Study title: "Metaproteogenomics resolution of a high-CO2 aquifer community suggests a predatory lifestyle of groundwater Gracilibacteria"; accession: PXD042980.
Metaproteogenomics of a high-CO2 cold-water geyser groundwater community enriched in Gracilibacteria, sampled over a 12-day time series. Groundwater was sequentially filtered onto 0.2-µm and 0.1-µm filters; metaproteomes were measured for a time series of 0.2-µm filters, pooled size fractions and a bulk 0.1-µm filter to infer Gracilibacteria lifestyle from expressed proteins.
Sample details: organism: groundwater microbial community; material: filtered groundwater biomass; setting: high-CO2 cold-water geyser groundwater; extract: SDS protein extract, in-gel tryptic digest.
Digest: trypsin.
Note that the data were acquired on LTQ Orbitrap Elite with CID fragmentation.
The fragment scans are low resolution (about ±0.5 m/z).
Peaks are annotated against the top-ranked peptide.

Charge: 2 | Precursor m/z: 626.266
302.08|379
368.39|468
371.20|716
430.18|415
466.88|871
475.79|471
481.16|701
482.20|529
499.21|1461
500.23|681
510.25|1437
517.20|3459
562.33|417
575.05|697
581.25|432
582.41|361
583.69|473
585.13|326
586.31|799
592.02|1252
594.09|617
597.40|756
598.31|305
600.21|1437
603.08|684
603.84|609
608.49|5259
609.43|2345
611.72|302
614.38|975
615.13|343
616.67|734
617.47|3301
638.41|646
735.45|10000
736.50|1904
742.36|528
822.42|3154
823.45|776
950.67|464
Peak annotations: 302.08 -> b3, 368.39 -> y7^2, 430.18 -> b4, 466.88 -> y9-H2O^2, 475.79 -> y9^2, 499.21 -> b5-H2O, 510.25 -> y4, 517.20 -> b5, 581.25 -> y5, 586.31 -> a6, 614.38 -> b6, 617.47 -> prec-H2O^2, 638.41 -> y6, 735.45 -> y7, 736.50 -> y7+i, 742.36 -> b8, 822.42 -> y8, 823.45 -> y8+i
Rank 1: DGEQSPGASM(+15.99)TR
Estimated confidence: 99%
Lower-ranked matches: n/a
Modifications: oxidation on M10; Explained intensity: 61%; Bond coverage: 6 of 11; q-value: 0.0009; Neutral mass: 1250.517 Da